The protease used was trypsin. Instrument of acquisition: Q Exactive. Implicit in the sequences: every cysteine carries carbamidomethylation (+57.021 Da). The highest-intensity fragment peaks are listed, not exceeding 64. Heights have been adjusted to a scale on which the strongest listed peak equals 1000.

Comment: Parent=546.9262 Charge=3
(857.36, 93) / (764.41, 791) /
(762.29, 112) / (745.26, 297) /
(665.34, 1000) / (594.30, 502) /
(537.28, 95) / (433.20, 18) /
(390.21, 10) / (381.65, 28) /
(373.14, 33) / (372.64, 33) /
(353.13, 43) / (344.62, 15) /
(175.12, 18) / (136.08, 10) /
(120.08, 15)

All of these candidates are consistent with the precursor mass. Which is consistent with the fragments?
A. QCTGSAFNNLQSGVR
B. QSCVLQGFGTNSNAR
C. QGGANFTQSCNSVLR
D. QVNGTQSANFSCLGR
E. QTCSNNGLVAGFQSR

E.

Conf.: confident, 99%
What each peak is: 175.12 y1, 390.21 y3, 537.28 y4, 594.30 y5, 665.34 y6, 764.41 y7, 762.29 b7, 745.26 b7-NH3, 857.36 b8-H2O, 120.08 immonium F